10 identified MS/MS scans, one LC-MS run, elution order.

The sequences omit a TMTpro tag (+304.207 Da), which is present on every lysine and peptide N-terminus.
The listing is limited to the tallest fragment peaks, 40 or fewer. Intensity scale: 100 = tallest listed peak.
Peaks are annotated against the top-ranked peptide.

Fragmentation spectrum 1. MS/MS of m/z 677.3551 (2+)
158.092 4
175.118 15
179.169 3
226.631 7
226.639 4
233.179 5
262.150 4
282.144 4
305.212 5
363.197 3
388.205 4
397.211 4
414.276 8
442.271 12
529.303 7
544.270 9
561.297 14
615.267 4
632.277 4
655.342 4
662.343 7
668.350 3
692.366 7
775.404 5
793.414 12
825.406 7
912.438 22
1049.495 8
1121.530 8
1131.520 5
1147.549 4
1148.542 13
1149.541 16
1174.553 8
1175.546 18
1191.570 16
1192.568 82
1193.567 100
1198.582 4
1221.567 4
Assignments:
158.09 → y1-NH3
175.12 → y1
262.15 → y2
305.21 → intact tag
363.20 → y3
388.21 → b4-H2O++
397.21 → b4++
414.28 → a1
442.27 → b1
529.30 → b2
544.27 → y5-NH3
561.30 → y5
662.34 → y6
668.35 → p-H2O++
692.37 → b3
775.40 → b4-H2O
793.41 → b4
825.41 → y7
912.44 → y8
Possible sequences:
* HSYTPTTSR (prob. 99%)
Modifications: only the fixed ones; Chemical formula: C52[13C]7H93N15[15N]2O19; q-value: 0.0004; Protein match: Actin-binding LIM protein 1 (Ablim1, Q8K4G5); Location: 508-516; Taxon: Mus musculus; Observed mass: 1352.696 Da

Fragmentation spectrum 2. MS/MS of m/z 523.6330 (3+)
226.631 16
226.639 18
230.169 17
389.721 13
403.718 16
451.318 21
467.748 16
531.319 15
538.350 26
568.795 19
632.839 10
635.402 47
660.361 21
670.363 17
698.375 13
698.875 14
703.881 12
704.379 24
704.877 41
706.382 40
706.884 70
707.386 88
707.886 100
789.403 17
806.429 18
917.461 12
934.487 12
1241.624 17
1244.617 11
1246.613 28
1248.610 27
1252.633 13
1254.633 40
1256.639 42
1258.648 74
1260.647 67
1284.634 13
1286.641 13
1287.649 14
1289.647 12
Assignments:
403.72 → b4++
451.32 → y1
467.75 → b5++
531.32 → b2-NH3
538.35 → y2
635.40 → y3
660.36 → b3-NH3
789.40 → b4-NH3
806.43 → b4
917.46 → b5-NH3
934.49 → b5
Possible sequences:
* SREEQPSK (prob. 99%)
Modifications: only the fixed ones; Chemical formula: C54[13C]14H115N15[15N]4O22; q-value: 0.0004; Protein match: Small ribosomal subunit protein bS1m (Mrps28, Q9CY16); Location: 179-186; Taxon: Mus musculus; Observed mass: 1567.877 Da

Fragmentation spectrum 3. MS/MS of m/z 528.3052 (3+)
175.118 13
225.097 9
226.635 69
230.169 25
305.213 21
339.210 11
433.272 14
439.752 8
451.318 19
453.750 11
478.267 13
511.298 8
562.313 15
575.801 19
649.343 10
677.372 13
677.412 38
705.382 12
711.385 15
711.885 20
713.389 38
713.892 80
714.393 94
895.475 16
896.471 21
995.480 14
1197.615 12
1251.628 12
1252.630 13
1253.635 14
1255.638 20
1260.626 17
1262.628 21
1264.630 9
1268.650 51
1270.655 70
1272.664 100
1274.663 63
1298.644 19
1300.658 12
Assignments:
305.21 → intact tag
339.21 → y3++
433.27 → b1
451.32 → y1
453.75 → b5++
511.30 → y6++
562.31 → b2
649.34 → b3
677.41 → y3
Possible sequences:
* QESTRPEK (prob. 90%)
Modifications: only the fixed ones; Chemical formula: C55[13C]14H117N15[15N]4O22; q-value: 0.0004; Protein match: Tripartite motif-containing 55 (Trim55, G3X8Y1); Location: 110-117; Taxon: Mus musculus; Observed mass: 1581.894 Da

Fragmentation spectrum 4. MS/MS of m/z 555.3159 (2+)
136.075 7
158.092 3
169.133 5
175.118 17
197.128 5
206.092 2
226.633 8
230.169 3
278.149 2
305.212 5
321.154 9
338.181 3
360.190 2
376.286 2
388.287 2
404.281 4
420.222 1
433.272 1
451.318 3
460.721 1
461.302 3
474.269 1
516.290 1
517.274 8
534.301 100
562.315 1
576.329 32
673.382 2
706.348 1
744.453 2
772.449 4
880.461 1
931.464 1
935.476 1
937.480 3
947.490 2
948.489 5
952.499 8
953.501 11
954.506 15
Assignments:
136.08 → imm Y
158.09 → y1-NH3
169.13 → int. PV-CO
175.12 → y1
197.13 → int. PV
305.21 → intact tag
321.15 → y2-NH3
338.18 → y2
360.19 → int. PVY
376.29 → a1
404.28 → b1
420.22 → y3-NH3
461.30 → b2
516.29 → y4-H2O
517.27 → y4-NH3
534.30 → y4
576.33 → b3
673.38 → b4
706.35 → y6
744.45 → a5
772.45 → b5
Possible sequences:
* VGDPVYR (prob. 99%)
Modifications: only the fixed ones; Chemical formula: C44[13C]7H81N11[15N]2O14; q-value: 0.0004; Protein match: Mitochondrial amidoxime reducing component 2 (Mtarc2, Q922Q1); Location: 329-335; Taxon: Mus musculus; Observed mass: 1108.617 Da

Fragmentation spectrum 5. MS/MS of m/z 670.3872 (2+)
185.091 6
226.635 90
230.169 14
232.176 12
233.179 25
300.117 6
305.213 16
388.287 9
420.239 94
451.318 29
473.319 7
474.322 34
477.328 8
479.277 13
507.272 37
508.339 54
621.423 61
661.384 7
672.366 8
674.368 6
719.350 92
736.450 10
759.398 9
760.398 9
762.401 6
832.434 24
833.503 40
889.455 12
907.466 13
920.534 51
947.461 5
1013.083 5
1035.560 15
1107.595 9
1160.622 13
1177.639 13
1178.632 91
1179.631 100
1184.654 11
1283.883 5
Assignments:
185.09 → int. SP
300.12 → int. SPD
305.21 → intact tag
420.24 → b1
451.32 → y1
479.28 → a2
507.27 → b2
508.34 → y2
621.42 → y3
661.38 → p-H2O++
719.35 → b4
736.45 → y4
832.43 → b5
833.50 → y5
889.46 → b6
920.53 → y6
Possible sequences:
* DSPDIGK (prob. 99%)
Modifications: only the fixed ones; Chemical formula: C46[13C]14H100N10[15N]4O19; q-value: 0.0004; Protein match: Xin actin-binding repeat-containing protein 2 (Xirp2, Q4U4S6); Location: 661-667; Taxon: Mus musculus; Observed mass: 1338.760 Da

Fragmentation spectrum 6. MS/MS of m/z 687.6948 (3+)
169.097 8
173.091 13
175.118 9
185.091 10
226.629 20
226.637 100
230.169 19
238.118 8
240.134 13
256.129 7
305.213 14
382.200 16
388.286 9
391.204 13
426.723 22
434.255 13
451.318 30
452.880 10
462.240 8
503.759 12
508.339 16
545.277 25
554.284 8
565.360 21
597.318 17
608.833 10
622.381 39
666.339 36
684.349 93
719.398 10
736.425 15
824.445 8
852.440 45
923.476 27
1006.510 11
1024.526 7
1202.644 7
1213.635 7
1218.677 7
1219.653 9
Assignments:
169.10 → int. PA
173.09 → int. AT
185.09 → int. SP
238.12 → int. SPA-H2O
240.13 → int. PAA
256.13 → int. SPA
305.21 → intact tag
434.26 → b1
451.32 → y1
508.34 → y2
565.36 → y3
597.32 → b2
622.38 → y4
666.34 → b3-H2O
684.35 → b3
719.40 → y5-NH3
736.43 → y5
824.45 → a5
852.44 → b5
923.48 → b6
1006.51 → b7-H2O
1024.53 → b7
Possible sequences:
* EYSPAATTAENGGGK (prob. 99%)
Modifications: only the fixed ones; Chemical formula: C76[13C]14H143N19[15N]4O31; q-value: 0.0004; Protein match: Sodium/potassium-transporting ATPase subunit alpha-2 (Atp1a2, Q6PIE5); Location: 8-22; Taxon: Mus musculus; Observed mass: 2060.063 Da

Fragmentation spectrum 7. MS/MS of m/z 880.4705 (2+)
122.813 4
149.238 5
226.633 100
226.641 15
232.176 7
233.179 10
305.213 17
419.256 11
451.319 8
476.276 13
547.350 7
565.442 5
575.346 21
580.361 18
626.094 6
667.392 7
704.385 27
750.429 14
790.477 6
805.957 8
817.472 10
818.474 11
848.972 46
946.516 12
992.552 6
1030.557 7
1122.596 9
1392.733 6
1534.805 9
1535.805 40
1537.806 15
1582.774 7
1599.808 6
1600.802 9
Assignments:
305.21 → intact tag
419.26 → b1
451.32 → y1
476.28 → b2
547.35 → a3
575.35 → b3
580.36 → y2
667.39 → y3
704.39 → b4
750.43 → y4-CH4SO
817.47 → b5
946.52 → b6
992.55 → y6-CH4SO
Possible sequences:
* NGVEIEM(+15.99)SEK (prob. 99%)
Modifications: oxidation on M7; Chemical formula: C62[13C]14H128N14[15N]4O26S; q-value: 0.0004; Protein match: Titin (Ttn, A2ASS6); Location: 2923-2932; Taxon: Mus musculus; Observed mass: 1758.926 Da

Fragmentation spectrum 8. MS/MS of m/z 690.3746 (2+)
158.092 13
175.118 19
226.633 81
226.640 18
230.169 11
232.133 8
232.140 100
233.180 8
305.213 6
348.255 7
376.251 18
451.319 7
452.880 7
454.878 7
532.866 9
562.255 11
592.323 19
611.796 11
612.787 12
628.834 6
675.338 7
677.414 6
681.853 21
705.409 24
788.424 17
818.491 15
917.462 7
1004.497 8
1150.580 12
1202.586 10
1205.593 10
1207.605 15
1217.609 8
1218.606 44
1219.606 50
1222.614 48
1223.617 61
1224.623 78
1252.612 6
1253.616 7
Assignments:
158.09 → y1-NH3
175.12 → y1
232.14 → y2
305.21 → intact tag
348.26 → a1
376.25 → b1
562.26 → y5
592.32 → b3
675.34 → y6
677.41 → a4
681.85 → p-NH3++
705.41 → b4
788.42 → y7
818.49 → b5
917.46 → y8
1004.50 → y9
Possible sequences:
* ASELLSQDGR (prob. 99%)
Modifications: only the fixed ones; Chemical formula: C51[13C]7H99N15[15N]2O21; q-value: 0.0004; Protein match: Serine/threonine-protein phosphatase 2A 56 kDa regulatory subunit gamma isoform (Ppp2r5c, Q60996); Location: 515-524; Taxon: Mus musculus; Observed mass: 1378.735 Da

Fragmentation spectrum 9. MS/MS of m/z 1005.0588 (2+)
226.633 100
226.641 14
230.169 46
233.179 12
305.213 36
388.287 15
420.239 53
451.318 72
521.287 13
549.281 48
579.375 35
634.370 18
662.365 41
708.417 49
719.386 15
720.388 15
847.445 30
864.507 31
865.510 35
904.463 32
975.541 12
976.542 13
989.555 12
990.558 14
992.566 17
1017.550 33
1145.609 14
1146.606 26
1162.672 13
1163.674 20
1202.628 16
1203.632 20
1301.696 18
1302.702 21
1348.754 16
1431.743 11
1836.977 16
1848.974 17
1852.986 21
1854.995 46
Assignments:
305.21 → intact tag
420.24 → b1
451.32 → y1
521.29 → a2
549.28 → b2
579.38 → y2
634.37 → a3
662.37 → b3
708.42 → y3
719.39 → b4
847.45 → b5
864.51 → y5
904.46 → b6
975.54 → y6-NH3
976.54 → y6-NH3 M+1
989.56 → a7
990.56 → a7 M+1
992.57 → y6
1017.55 → b7
1145.61 → b8
1162.67 → y8
1202.63 → b9
1203.63 → b9 M+1
1301.70 → b10
1302.70 → b10 M+1
Possible sequences:
* DELGQGLQGVEQK (prob. 99%)
Modifications: only the fixed ones; Chemical formula: C74[13C]14H147N19[15N]4O29; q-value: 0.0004; Protein match: Cytoskeleton-associated protein 4 (Ckap4, Q8BMK4); Location: 128-140; Taxon: Mus musculus; Observed mass: 2008.103 Da

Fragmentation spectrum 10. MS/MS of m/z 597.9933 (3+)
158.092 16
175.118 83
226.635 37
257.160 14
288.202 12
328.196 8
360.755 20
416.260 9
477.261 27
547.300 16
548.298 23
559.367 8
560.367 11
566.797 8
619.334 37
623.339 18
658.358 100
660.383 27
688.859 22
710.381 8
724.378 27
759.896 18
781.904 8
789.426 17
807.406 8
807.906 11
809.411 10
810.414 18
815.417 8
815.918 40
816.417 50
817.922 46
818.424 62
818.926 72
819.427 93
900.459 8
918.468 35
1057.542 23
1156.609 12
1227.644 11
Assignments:
158.09 → y1-NH3
175.12 → y1
257.16 → y2-NH3
328.20 → y3-NH3
416.26 → y4
477.26 → b2
547.30 → y5
548.30 → b3
566.80 → b8++
619.33 → b4
623.34 → b9++
658.36 → y12++
660.38 → y6
688.86 → b10++
724.38 → b11++
759.90 → b12++
789.43 → y7
900.46 → y8-H2O
918.47 → y8
1057.54 → y9-NH3
1156.61 → y10-NH3
Possible sequences:
* GDAAVREELMAAVR (prob. 99%)
Modifications: only the fixed ones; Chemical formula: C69[13C]7H131N21[15N]2O24S; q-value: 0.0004; Protein match: 26S proteasome non-ATPase regulatory subunit 6 (Psmd6, Q99JI4); Location: 33-46; Taxon: Mus musculus; Observed mass: 1790.958 Da

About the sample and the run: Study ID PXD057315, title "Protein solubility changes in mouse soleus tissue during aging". The sample originates from Mus musculus. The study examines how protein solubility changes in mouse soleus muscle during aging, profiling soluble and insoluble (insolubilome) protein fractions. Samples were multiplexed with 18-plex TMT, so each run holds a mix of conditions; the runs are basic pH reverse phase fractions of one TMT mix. Experimental condition: run type: fraction series; material: soleus muscle; fraction: 54. The protein sample was treated with trypsin for digestion. Acquisition details: instrument Orbitrap Exploris 480, fragmentation HCD.